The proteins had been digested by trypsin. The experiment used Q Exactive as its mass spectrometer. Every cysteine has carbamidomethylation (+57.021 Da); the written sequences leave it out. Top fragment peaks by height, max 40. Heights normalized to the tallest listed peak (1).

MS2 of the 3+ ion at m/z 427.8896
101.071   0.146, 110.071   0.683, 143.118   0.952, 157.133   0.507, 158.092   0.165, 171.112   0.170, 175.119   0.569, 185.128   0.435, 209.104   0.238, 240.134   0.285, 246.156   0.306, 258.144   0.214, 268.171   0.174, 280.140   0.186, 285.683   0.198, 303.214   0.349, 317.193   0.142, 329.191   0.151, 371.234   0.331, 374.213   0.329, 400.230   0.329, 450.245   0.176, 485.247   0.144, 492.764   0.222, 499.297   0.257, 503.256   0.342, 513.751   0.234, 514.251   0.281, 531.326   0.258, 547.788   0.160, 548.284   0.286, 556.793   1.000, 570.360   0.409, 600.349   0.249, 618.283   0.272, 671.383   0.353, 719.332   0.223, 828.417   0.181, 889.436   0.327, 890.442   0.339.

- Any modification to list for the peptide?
  Modifications to report: none.

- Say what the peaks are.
  imm Q (101.071) | imm H (110.071) | GL-CO internal (143.118) | a2 (157.133) | y1-NH3 (158.092) | GL internal (171.112) | y1 (175.119) | b2 (185.128) | AH internal (209.104) | y2 (246.156) | AAH internal (280.140) | y3 (374.213) | b5 (450.245) | y4-H2O (485.247) | y4 (503.256) | y9²⁺ (513.751) | y9²⁺ isotope (514.251) | y5 (618.283) | y6 (719.332) | y8 (889.436) | b9-H2O (890.442)

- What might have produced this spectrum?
  LAAHGLTDEQAR [very strong, 99%]
Probably co-isolated: LAATVAPGR [z=2] - y3 (329.191) | y4 (400.230) | y5 (499.297) | y6 (600.349) | y7 (671.383)